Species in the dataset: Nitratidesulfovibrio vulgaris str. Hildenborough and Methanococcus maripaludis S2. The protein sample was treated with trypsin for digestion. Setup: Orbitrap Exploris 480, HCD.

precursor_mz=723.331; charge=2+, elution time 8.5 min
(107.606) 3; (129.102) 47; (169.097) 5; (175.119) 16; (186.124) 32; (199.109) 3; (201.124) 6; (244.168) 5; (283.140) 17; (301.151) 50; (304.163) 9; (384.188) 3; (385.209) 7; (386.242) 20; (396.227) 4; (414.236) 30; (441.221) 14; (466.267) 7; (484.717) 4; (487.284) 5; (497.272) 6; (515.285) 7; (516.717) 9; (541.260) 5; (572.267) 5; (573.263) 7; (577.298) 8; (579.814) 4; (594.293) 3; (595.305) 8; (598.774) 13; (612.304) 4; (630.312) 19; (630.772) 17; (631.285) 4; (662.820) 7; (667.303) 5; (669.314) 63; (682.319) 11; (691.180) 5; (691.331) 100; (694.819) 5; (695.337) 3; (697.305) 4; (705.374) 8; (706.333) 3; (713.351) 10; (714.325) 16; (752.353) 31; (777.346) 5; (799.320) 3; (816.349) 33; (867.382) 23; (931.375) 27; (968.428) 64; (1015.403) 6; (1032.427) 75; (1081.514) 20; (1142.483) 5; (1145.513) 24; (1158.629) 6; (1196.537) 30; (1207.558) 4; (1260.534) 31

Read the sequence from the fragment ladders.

Since the precursor at m/z 723.331 has charge 2+, its neutral mass is 1444.647 Da.

y ions, from the C-terminus, starting at water plus a proton (19.018):
y1 175.119: +156.101 = R
y2 304.163: +129.044 = E
y3 441.221: +137.058 = H
y4 572.267: +131.046 = M
y5 669.314: +97.047 = P
y6 816.349: +147.035 = M(+15.99)
y7 931.375: +115.026 = D
y8 1032.427: +101.052 = T
y9 1145.513: +113.086 = L/I
y10 1260.534: +115.021 = D
Remainder from the last y ion to MH+: 185.12 = a gap consistent with G + K

We read the b series from the N-terminus, starting from a proton (1.007):
b2 186.124: +185.117 = a gap consistent with G + K
b3 301.151: +115.027 = D
b4 414.236: +113.085 = L/I
b5 515.285: +101.049 = T
b6 630.312: +115.027 = D
b7 777.346: +147.034 = M(+15.99)

These singly charged ions give only part of the sequence: <gap 185.117>DLTDM[Oxidation]PMHER. Any L could be I.

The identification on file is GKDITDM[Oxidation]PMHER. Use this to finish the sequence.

The gap of 185.117 is GK, calculated 185.116.
The whole peptide comes to 1444.644 Da, against 1444.647 measured.

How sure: 99%
Fragment matches:
169.10,b2-NH3
175.12,y1
186.12,b2
283.14,b3-H2O
301.15,b3
304.16,y2
386.24,a4
396.23,b4-H2O
414.24,b4
441.22,y3
484.72,y8-CH4SO 2+
497.27,b5-H2O
515.29,b5
516.72,y8 2+
541.26,y9-CH4SO 2+
572.27,y4
573.26,y9 2+
598.77,y10-CH4SO 2+
612.30,b6-H2O
630.31,b6
630.77,y10 2+
662.82,y11-CH4SO 2+
669.31,y5
691.33,precursor-CH4SO 2+
694.82,y11 2+
713.35,b7-CH4SO
714.33,precursor-H2O 2+
752.35,y6-CH4SO
777.35,b7
799.32,y6-NH3
816.35,y6
867.38,y7-CH4SO
931.38,y7
968.43,y8-CH4SO
1015.40,y8-NH3
1032.43,y8
1081.51,y9-CH4SO
1145.51,y9
1196.54,y10-CH4SO
1260.53,y10